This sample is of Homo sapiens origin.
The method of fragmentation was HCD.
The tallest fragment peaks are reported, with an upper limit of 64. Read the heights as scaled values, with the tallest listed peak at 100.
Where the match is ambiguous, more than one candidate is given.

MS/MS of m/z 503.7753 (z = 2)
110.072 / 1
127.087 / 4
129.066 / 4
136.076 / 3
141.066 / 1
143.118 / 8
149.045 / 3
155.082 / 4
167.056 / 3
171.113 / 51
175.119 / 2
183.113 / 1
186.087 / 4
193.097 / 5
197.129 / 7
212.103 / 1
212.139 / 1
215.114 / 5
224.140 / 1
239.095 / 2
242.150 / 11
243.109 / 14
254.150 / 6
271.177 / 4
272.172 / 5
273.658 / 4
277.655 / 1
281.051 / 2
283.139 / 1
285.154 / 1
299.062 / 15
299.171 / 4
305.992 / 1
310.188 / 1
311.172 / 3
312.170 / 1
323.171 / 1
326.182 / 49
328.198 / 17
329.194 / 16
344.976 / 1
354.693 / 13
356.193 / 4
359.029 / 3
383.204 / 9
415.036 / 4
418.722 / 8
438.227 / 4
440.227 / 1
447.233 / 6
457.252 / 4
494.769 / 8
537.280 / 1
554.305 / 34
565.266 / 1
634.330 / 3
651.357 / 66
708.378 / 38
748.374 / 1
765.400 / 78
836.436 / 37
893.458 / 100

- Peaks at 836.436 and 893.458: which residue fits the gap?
  Difference 57.022, in line with glycine (G) (residue mass 57.021).

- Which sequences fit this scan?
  {"IGAGGPPQGPR": "99%"}

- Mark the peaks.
  - y10, 893.46
- y8, 765.40
- y6, 651.36
- b2, 171.11
- y6^2, 326.18
- y7, 708.38
- y9, 836.44
- y5, 554.31
- a5, 328.20
- y3, 329.19
- int. GAGG, 243.11
- y7^2, 354.69
- b3, 242.15
- y8^2, 383.20
- a2, 143.12
- y9^2, 418.72
- precursor-18^2, 494.77
- y10^2, 447.23
- y2, 272.17
- int. GP, 155.08
- int. GA, 129.07
- y4, 457.25
- b4, 299.17
- int. QG, 186.09
- int. GP-28, 127.09
- b5, 356.19
- a4, 271.18
- y6-17, 634.33
- y1, 175.12
- y4-17, 440.23
- int. PQG, 283.14
- y5^2, 277.66
- y5-17, 537.28
- int. PPQ, 323.17
- int. GGP, 212.10
- y8-17, 748.37
- y3-17, 312.17
- b3-18, 224.14

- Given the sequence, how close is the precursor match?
  The mass error is +0.5 ppm, as the calculated m/z is 503.7751.

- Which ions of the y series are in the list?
  y1, y2, y3, y4, y5, y6, y7, y8, y9 and y10.

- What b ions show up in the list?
  b2, b3, b4 and b5.

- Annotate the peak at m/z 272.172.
  m/z 272.172 represents y2, namely the last 2 residues (PR), charge 1+.